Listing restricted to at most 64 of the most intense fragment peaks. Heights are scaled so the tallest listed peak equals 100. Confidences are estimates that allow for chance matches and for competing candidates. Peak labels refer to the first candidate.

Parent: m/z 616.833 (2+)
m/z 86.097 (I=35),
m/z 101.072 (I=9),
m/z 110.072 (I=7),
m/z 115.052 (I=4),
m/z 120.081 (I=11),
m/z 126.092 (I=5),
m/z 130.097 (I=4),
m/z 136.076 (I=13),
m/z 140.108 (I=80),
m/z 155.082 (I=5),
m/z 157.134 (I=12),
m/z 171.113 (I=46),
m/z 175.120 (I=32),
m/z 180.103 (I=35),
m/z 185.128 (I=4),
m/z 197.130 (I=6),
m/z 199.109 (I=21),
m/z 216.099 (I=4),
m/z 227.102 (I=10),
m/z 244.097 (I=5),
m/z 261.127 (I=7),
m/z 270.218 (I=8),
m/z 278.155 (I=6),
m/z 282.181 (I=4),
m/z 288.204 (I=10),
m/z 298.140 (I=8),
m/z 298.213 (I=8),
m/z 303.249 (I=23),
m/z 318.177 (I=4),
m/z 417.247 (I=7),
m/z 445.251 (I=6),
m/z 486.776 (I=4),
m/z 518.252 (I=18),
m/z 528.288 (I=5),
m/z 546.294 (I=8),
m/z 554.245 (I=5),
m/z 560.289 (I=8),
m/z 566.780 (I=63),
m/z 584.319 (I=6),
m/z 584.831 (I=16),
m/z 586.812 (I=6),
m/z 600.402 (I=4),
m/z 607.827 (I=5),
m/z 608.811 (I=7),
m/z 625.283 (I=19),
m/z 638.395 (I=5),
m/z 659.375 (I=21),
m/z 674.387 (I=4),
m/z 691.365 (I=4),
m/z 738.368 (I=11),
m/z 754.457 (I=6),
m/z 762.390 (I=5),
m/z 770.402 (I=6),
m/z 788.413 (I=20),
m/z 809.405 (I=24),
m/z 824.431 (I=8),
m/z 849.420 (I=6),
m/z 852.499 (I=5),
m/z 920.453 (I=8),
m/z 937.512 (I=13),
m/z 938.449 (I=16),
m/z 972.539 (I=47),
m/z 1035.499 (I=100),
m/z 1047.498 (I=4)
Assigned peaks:
ion	m/z
y1 +R	175.120
y2 +I	288.204
y3 +E	417.247
y4 +E	546.294
y5 +L	659.375
y6 +E	788.413
y7 +K[Propionyl]	972.539
y7 2+	486.776
y8 2+ +M[Oxidation]	560.289
b2 +LM[Oxidation]	261.127
b3 +K[Propionyl]	445.251
y6-H2O	770.402
y8-CH4SO 2+	528.288
b2-CH4SO	197.130
precursor-CH4SO 2+	584.831
precursor-H2O 2+	607.827
imm L/I	86.097
Interpretation: LM[Oxidation]K[Propionyl]ELEEIR - 0.90
PTMs: oxidation on M2 and propionylation on K3
Molecular formula: C53H93N13O18S
Backbone bonds with an ion: 8 of 8
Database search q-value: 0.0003
Neutral mass: 1231.651 Da
Order not fixed by the main ion series: none

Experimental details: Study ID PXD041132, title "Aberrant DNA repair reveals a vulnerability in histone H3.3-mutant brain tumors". Taxonomy: Homo sapiens. Conditions of this sample: strain: U2OS; material: cells (histone gel bands from total extract). Protease: trypsin. Spectra were recorded on Q Exactive HF using HCD fragmentation.